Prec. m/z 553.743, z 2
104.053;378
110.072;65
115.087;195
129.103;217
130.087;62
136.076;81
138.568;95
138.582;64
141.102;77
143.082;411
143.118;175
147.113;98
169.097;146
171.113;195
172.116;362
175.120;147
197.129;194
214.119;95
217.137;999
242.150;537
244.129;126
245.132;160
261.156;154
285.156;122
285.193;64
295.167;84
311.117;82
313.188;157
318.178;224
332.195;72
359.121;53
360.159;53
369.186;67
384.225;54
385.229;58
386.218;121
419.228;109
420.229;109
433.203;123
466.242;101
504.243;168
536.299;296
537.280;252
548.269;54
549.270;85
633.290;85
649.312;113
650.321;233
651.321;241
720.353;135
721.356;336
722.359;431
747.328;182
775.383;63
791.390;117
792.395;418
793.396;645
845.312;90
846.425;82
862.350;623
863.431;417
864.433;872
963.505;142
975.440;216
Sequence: MLDNEADGNK [high, 99%]
Chemical formula: C43H71N13O19S | Cleavages seen: 9 of 9 | Observed mass: 1105.471 Da | Order not shown by the fragments: none
Annotated peaks:
m/z 104.053: imm M
m/z 129.103: y1-H2O
m/z 130.087: y1-NH3
m/z 147.113: y1
m/z 217.137: a2
m/z 244.129: y2-NH3
m/z 245.132: b2
m/z 261.156: y2
m/z 318.178: y3
m/z 359.121: DNE internal
m/z 360.159: b3
m/z 433.203: y4
m/z 504.243: y5
m/z 633.290: y6
m/z 747.328: y7
m/z 862.350: y8
m/z 975.440: y9

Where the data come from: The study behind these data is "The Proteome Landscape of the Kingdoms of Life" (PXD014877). Experimental condition: organism: Gallus gallus; fraction: high-pH fraction 7. The proteins had been digested by trypsin. How were the spectra acquired? On Q Exactive, using HCD.